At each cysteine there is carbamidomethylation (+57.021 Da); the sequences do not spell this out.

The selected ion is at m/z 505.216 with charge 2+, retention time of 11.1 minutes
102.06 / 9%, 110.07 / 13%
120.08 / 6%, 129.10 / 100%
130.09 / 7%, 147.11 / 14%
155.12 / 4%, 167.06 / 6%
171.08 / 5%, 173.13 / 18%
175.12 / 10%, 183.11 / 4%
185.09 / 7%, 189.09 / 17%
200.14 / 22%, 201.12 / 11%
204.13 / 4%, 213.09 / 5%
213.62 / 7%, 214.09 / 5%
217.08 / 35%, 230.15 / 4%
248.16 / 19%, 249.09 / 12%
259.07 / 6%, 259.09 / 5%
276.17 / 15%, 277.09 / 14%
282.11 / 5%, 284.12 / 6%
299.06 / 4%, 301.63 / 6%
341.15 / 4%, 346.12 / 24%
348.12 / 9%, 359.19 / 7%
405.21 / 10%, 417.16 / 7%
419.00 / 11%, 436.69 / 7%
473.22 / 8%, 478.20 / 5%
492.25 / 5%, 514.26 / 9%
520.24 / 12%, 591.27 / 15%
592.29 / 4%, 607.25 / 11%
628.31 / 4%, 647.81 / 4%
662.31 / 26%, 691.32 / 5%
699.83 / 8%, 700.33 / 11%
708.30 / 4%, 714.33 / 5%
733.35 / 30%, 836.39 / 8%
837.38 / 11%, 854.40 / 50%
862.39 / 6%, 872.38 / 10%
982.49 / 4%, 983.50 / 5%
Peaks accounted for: 175.12 is y1 +R | 276.17 is y2 +T | 405.21 is y3 +E | 520.24 is y4 +D | 591.27 is y5 +A | 662.31 is y6 +A | 733.35 is y7 +A | 862.39 is y8 +E | 277.09 is b2 +M[Oxidation]E | 348.12 is b3 +A | 213.09 is b2-CH4SO | 259.07 is b2-H2O | 284.12 is b3-CH4SO | 249.09 is a2 | 473.22 is precursor-CH4SO(2+) | 346.12 is DET internal | 417.16 is ADET internal | 102.06 is Imm-E
Proposed peptide: M[Oxidation]EAAADETR
Reliability: secure, 99%
Alternative assignments: none found
PTMs: oxidation on M1
Molecular formula: C38H64N12O18S
Calculated monoisotopic mass: 1008.4182 Da
Matched intensity: 30%
Bond coverage: 8 of 8
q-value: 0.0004
From protein: Uncharacterized protein (apoe.S, A0A974CCW9)
Organism: Xenopus laevis
Neutral mass: 1008.417 Da
Order not fixed by the main ion series: none
Probably mixed in: ISEEAKPENHETK, charge 3, m/z 504.58; its peaks: 147.11 is y1 | 201.12 is b2 | 248.16 is y2 | 514.26 is y4 | 628.31 is y5 | 854.40 is y7 | 982.49 is y8

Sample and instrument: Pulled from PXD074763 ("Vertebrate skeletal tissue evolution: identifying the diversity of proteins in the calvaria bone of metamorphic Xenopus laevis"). Sample species: Xenopus laevis. The study characterises the protein composition of calvaria (frontoparietal) bone from metamorphic Xenopus laevis tadpoles, to compare variation between sister proteins produced by gene duplication. Bone matrix proteins were extracted sequentially with guanidine (E1) and then EDTA (E2) and analysed by shotgun proteomics. Conditions of this sample: material: calvaria bone (frontoparietal); time: stage NF60 (metamorphic tadpole). The sample was digested using trypsin. Data were collected with HCD fragmentation on Q Exactive HF-X.